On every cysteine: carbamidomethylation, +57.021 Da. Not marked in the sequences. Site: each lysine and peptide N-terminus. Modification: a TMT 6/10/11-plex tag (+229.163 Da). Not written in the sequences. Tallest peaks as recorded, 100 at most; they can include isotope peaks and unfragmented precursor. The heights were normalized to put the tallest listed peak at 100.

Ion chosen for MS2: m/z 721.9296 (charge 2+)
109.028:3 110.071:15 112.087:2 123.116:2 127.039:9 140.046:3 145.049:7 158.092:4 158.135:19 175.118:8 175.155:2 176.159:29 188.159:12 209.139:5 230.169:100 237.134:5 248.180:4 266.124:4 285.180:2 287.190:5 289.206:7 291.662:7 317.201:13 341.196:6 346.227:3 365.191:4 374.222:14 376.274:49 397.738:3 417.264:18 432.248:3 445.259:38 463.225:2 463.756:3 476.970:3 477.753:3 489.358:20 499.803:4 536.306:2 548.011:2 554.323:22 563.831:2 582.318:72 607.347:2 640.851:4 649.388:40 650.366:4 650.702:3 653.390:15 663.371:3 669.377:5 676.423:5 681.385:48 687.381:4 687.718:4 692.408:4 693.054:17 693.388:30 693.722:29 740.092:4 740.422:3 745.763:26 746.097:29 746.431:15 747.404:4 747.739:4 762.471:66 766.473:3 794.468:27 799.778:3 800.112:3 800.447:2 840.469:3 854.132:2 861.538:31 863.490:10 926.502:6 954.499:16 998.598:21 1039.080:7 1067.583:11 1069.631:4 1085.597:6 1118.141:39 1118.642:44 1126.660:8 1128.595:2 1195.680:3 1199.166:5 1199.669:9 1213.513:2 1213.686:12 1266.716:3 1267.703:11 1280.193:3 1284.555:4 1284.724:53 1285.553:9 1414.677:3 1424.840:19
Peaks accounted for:
- y1, 376.274
- y2, 489.358
- y3, 649.388
- y4, 762.471
- y5, 861.538
- y6, 998.598
- y6 2+, 499.803
- y7, 1069.631
- y8, 1126.660
- y8 2+, 563.831
- b1, 317.201
- b2, 374.222
- b3, 445.259
- b4, 582.318
- b4 2+, 291.662
- b5, 681.385
- b5 2+, 341.196
- b6, 794.468
- b6 2+, 397.738
- b7, 954.499
- b7 2+, 477.753
- b8, 1067.583
- b5-H2O, 663.371
- a1, 289.206
- a2, 346.227
- a3, 417.264
- a4, 554.323
- a5, 653.390
- a6, 766.473
- a7, 926.502
- internal-HV-CO, 209.139
- internal-HV, 237.134
- internal-GAH, 266.124
- internal-GAHV, 365.191
- imm. H, 110.071
- cleaved tag, 230.169
Match: SGAHVLCIK [0.99]
Molecular formula: C58[13C]8H113N15[15N]2O16S
Theoretical neutral mass: 1441.8481 Da
Mass error: -2.4 ppm
Backbone bonds with an ion: 8 of 8
Taxon: Nematostella vectensis
Order not shown by the fragments: none

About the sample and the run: The sample originates from Nematostella vectensis. Protease for the digest: trypsin. Instrument for these spectra: Q Exactive.